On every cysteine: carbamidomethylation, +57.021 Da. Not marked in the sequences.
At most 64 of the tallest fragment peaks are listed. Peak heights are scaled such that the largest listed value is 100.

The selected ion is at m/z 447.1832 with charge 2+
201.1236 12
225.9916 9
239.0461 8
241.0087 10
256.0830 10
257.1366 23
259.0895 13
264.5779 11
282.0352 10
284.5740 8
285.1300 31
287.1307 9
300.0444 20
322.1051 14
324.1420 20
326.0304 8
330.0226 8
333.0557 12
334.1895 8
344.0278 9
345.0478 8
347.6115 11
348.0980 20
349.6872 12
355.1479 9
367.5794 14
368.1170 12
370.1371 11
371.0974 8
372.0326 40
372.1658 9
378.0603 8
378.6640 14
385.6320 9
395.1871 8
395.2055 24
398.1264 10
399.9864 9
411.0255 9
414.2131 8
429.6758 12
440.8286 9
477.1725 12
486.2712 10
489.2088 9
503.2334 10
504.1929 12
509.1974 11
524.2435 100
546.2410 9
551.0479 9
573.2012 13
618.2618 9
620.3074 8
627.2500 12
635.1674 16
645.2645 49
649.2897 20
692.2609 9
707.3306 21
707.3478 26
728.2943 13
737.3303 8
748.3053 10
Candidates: unidentified
Precursor neutral mass: 892.352 Da

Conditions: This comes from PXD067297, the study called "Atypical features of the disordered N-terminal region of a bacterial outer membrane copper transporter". Sample origin: Caulobacter vibrioides NA1000. Conditions of this sample: strain: NA1000; medium: PYE. Enzyme: trypsin. Instrument | timsTOF Pro.